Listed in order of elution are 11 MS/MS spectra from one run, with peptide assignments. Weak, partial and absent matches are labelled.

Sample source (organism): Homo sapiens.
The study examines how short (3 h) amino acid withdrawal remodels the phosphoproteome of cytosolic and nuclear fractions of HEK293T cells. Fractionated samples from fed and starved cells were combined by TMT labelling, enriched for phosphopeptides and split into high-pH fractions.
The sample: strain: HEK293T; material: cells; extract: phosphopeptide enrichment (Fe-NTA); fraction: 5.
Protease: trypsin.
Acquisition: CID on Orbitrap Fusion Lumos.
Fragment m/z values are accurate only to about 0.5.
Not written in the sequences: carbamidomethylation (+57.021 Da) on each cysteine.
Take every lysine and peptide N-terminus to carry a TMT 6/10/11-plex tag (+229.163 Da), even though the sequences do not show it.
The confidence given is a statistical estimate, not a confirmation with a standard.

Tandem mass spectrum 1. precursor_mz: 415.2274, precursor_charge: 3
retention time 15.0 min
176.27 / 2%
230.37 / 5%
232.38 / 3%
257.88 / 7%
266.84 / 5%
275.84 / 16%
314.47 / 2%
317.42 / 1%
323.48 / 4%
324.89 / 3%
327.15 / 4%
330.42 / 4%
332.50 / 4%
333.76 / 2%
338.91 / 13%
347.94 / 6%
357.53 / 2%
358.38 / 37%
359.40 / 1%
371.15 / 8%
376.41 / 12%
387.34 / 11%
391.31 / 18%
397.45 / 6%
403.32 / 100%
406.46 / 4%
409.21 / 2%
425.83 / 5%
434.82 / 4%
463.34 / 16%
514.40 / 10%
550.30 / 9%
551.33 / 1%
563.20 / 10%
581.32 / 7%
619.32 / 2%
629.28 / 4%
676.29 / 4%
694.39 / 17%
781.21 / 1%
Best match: S(ph)PSLSSK
Reliability: fairly high
Close rivals: nothing close
Calculated monoisotopic mass: 1242.6627 Da
Intensity explained: 49%
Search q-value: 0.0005
Observed mass: 1242.660 Da
Peak annotations: 358.38: y1-H2O; 391.31: b5++; 694.39: b4; 275.84: y3++; 463.34: y2; 338.91: b4-H2O++; 376.41: y1; 563.20: b3-H2O; 550.30: y3; 581.32: b3; 347.94: b4++; 425.83: b6-H2O++; 676.29: b4-H2O; 434.82: b6++; 332.50: y4++; 232.38: y2++; 359.40: y1-H2O isotope; 551.33: y3 isotope

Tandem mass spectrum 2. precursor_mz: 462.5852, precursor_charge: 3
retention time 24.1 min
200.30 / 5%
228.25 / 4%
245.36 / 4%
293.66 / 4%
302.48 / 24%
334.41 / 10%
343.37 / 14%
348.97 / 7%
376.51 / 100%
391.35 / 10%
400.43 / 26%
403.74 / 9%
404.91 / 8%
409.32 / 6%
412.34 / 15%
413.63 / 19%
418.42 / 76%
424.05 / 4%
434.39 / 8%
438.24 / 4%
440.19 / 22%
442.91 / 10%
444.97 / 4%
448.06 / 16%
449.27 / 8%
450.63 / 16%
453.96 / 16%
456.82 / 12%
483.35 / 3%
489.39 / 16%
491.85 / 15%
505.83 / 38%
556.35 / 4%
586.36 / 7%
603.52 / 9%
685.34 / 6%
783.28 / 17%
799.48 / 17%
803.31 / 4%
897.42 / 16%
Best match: IGS(ph)TDNIK
Reliability: medium
Close rivals: IGST(ph)DNIK (very low)
From protein: Microtubule-associated protein 2 (MAP2, P11137)
Observed mass: 1384.734 Da
Peak annotations (first sequence): 376.51: y1; 505.83: b7++; 400.43: b2 or b6-H3PO4++; 302.48: y3++; 783.28: b5; 799.48: b6-H3PO4; 489.39: y2; 897.42: b6; 343.37: b1 or b5-H3PO4++; 603.52: y3; 586.36: y3-NH3; 685.34: b5-H3PO4; 245.36: y2++; 444.97: y6-H3PO4++

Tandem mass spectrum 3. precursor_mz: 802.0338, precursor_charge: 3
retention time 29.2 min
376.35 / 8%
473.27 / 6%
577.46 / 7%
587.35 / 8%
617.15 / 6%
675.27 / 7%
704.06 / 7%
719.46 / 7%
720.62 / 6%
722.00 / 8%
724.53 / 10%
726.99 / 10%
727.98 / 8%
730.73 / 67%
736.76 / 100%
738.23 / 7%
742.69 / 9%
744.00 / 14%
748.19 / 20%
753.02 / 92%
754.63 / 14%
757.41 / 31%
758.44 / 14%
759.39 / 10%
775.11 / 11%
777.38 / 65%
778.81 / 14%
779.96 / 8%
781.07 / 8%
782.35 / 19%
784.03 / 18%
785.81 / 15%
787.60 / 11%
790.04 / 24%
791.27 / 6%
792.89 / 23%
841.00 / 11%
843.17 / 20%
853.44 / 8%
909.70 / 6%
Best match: KPSTS(ph)DDS(ph)DSNFEK
Reliability: very low
Close rivals: KPS(ph)TS(ph)DDSDSNFEK (very low); KPS(ph)TSDDS(ph)DSNFEK (very low); KPS(ph)T(ph)SDDSDSNFEK (very low)
Observed mass: 2403.080 Da
Peak annotations (first sequence): 853.44: y5; 587.35: b1; 376.35: y1; 909.70: y13++

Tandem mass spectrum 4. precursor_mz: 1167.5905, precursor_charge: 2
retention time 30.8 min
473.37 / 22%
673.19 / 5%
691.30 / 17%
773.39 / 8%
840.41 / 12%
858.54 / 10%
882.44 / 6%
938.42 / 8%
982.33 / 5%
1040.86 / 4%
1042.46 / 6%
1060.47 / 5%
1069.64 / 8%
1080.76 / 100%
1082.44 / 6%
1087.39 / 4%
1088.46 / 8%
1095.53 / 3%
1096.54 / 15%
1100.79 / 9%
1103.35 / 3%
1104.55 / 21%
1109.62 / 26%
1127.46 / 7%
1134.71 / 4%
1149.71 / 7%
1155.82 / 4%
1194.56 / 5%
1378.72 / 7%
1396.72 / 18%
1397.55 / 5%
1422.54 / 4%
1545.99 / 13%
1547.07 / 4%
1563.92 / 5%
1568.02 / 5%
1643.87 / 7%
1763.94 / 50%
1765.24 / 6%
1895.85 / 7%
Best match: ASTSDYQVISDRQT(ph)PK
Reliability: fairly high
Close rivals: nothing close
Calculated monoisotopic mass: 2333.1670 Da
Intensity explained: 40%
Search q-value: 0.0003
From protein: Nucleoporin NUP35 (NUP35, Q8NFH5)
Observed mass: 2333.166 Da
Peak annotations: 1763.94: b14-H3PO4; 473.37: y2; 1396.72: b11; 691.30: b5; 1545.99: y11-H3PO4; 840.41: y5-H3PO4; 773.39: y11-H3PO4++; 938.42: y5; 1378.72: b11-H2O; 1643.87: y11; 882.44: b14-H3PO4++; 1194.56: b9; 1397.55: b11 isotope; 1155.82: y8-H3PO4; 1547.07: y11-H3PO4 isotope

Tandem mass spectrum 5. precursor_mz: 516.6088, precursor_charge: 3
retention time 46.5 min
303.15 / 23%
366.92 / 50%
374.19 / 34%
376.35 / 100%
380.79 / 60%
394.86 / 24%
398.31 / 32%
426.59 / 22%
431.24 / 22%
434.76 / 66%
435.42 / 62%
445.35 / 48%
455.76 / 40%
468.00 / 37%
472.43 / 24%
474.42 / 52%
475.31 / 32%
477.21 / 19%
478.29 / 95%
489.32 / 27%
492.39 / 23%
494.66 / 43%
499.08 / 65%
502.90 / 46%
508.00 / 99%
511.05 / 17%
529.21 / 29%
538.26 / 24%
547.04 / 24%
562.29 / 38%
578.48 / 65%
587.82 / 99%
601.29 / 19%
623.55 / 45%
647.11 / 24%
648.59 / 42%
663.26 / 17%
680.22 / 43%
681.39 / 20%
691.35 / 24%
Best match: T(ph)PTAPAVNLAGAR
Reliability: low
Close rivals: TPT(ph)APAVNLAGAR (very low)
From protein: Serine/arginine repetitive matrix protein 2 (SRRM2, Q9UQ35)
Observed mass: 1546.805 Da
Peak annotations (first sequence): 587.82: b9++; 434.76: y9++; 474.42: b7++; 623.55: b10++; 680.22: b4; 374.19: y4; 303.15: y3; 681.39: b4 isotope; 601.29: y6

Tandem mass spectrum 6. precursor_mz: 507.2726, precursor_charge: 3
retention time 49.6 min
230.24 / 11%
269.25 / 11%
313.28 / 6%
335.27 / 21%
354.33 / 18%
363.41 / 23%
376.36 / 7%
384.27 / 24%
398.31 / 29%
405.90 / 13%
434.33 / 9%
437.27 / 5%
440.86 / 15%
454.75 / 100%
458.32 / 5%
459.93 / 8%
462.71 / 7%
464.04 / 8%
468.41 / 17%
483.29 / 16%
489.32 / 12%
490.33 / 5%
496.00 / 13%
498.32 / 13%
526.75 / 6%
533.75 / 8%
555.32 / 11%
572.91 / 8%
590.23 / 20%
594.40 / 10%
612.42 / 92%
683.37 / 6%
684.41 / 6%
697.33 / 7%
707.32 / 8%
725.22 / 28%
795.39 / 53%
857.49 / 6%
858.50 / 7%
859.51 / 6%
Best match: STS(ph)PIIGSPPVR
Reliability: medium
Close rivals: S(ph)TSPIIGSPPVR (very low); ST(ph)SPIIGSPPVR (very low)
From protein: Protein PAT1 homolog 1 (PATL1, Q86TB9)
Observed mass: 1518.796 Da
Peak annotations (first sequence): 454.75: b6++; 612.42: y6; 795.39: b5; 398.31: b5++; 725.22: y7; 363.41: y7++; 354.33: y7-H2O++ or y3-NH3; 468.41: y4 or y9++; 483.29: b7++; 405.90: b6-H3PO4++; 555.32: y5; 434.33: b7-H3PO4++; 697.33: b5-H3PO4

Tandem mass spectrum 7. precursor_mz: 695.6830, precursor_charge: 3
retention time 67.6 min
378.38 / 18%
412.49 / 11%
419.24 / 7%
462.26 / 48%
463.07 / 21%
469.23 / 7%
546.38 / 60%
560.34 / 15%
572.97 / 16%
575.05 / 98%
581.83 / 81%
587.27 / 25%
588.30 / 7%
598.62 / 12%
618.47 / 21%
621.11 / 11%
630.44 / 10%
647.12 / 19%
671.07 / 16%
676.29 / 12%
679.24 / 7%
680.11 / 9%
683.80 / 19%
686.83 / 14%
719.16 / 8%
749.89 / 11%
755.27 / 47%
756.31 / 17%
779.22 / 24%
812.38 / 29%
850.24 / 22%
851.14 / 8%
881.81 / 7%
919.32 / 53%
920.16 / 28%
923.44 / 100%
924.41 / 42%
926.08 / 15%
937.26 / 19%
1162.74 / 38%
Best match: S(ph)PDAVASPGAPAPAPAPFR
Reliability: fairly high
Close rivals: nothing close
Calculated monoisotopic mass: 2084.0295 Da
Intensity explained: 73%
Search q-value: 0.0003
From protein: Homeobox protein unc-4 homolog (UNCX, A6NJT0)
Observed mass: 2084.027 Da
Peak annotations: 923.44: y9; 575.05: y12++; 581.83: b10++; 546.38: b9++; 919.32: b7-H2O; 462.26: y9++; 755.27: y7; 924.41: y9 isotope; 920.16: b7-H2O isotope; 587.27: y5; 779.22: b5; 850.24: b6; 618.47: y13++; 937.26: b7; 378.38: y7++; 756.31: y7 isotope; 749.89: b14++; 630.44: b11++; 680.11: b4; 851.14: b6 isotope; 419.24: y3; 588.30: y5 isotope

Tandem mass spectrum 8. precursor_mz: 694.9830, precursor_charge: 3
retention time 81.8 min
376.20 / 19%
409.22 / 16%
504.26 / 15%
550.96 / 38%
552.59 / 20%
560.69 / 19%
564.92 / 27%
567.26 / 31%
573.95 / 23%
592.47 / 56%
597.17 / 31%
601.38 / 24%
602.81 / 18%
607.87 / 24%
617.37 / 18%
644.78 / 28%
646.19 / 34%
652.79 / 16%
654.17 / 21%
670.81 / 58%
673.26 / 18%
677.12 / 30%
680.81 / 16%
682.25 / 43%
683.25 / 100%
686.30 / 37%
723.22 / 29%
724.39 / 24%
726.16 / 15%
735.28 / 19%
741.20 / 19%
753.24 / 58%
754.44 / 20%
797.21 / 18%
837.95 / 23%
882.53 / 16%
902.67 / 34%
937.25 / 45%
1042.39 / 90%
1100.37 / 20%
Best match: SWAS(ph)PVYTEADGTFSR
Reliability: low
Close rivals: S(ph)WASPVYTEADGTFSR (low)
From protein: Isoform 3 of LIM domain only protein 7 (LMO7, Q8WWI1-3)
Observed mass: 2081.927 Da
Peak annotations (first sequence): 753.24: y7; 592.47: b8-H2O++; 937.25: b6; 682.25: y6; 567.26: y5; 723.22: b4-H2O; 601.38: b8++; 573.95: y10++; 837.95: b13++; 1100.37: b7; 552.59: b8-H3PO4++; 741.20: b4; 735.28: y7-H2O; 409.22: y3

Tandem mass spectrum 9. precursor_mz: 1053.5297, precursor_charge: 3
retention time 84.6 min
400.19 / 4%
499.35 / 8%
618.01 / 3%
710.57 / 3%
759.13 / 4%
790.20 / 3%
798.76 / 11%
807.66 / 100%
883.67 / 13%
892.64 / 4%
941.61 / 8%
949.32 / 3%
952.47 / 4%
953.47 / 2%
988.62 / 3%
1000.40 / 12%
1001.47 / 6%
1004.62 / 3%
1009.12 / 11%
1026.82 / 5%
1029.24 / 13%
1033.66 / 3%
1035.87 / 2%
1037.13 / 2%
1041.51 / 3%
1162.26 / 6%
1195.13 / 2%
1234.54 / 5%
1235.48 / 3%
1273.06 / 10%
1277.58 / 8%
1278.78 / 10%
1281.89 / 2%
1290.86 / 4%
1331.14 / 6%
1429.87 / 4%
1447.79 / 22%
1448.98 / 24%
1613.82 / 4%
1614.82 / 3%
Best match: VAVPTGPTPLDST(ph)PPGGAPHPLTGQEEAR
Reliability: medium
Close rivals: VAVPTGPTPLDS(ph)TPPGGAPHPLTGQEEAR (very low)
From protein: Ubiquitin carboxyl-terminal hydrolase 19 (USP19, O94966)
Observed mass: 3157.567 Da
Peak annotations (first sequence): 807.66: y16++; 1447.79: b13-H3PO4; 1000.40: y9; 798.76: y16-NH3++ or y16-H2O++; 1273.06: y25-H2O++; 499.35: b3; 1277.58: b11; 941.61: y18++; 1001.47: y9 isotope; 1234.54: y11; 952.47: b8; 1613.82: y16; 400.19: b2; 892.64: y18-H3PO4++; 1614.82: y16 isotope; 790.20: y7; 953.47: b8 isotope

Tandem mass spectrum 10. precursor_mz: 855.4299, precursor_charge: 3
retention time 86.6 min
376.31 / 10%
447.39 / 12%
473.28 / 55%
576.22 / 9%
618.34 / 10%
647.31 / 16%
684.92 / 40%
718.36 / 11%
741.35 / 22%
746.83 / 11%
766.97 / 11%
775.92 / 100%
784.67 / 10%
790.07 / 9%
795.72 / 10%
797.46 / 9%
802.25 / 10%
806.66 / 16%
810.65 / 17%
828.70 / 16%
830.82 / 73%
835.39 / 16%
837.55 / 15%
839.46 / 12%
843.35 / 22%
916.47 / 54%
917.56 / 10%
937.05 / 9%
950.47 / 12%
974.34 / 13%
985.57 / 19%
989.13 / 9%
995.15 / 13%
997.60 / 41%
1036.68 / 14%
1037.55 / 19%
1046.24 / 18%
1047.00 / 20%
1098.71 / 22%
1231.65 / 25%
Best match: QDPFQESGLHLS(ph)PTAAEAK
Reliability: high
Close rivals: nothing close
Calculated monoisotopic mass: 2563.2725 Da
Intensity explained: 66%
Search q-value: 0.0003
From protein: Na(+)/H(+) exchange regulatory cofactor NHE-RF2 (NHERF2, Q15599)
Observed mass: 2563.268 Da
Peak annotations: 775.92: b12-H3PO4++; 473.28: b2; 916.47: y7; 997.60: y17-H3PO4++ or y16++; 684.92: b10++; 1231.65: b9; 1098.71: y9-H3PO4; 741.35: b11++; 1047.00: y17++; 985.57: y8-H3PO4; 1046.24: b18-H3PO4++; 647.31: y4; 995.15: b16++; 974.34: b6; 950.47: b15-H2O++; 447.39: y2; 718.36: y5; 618.34: y10-H3PO4++; 917.56: y7 isotope; 376.31: y1; 795.72: y13++; 576.22: y3; 989.13: y16-H2O++

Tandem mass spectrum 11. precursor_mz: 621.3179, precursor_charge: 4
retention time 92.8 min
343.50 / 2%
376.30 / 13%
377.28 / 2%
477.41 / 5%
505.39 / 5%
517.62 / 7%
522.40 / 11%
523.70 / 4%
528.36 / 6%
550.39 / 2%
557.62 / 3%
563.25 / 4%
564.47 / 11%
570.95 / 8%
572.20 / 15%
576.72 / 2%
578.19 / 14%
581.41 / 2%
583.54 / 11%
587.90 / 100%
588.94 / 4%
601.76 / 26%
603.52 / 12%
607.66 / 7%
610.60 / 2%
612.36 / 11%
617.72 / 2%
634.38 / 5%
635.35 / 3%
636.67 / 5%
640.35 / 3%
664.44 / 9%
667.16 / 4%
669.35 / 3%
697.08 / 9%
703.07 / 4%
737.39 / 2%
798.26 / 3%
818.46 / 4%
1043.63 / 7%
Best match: IPCES(ph)PPLEVVDTTASTK
Reliability: fairly high
Close rivals: nothing close
Calculated monoisotopic mass: 2481.2480 Da
Intensity explained: 12%
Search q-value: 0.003
From protein: Proliferation marker protein Ki-67 (MKI67, P46013)
Observed mass: 2481.242 Da
Peak annotations: 376.30: y1; 564.47: y3; 697.08: y11++; 477.41: y2; 640.35: y10++; 377.28: y1 isotope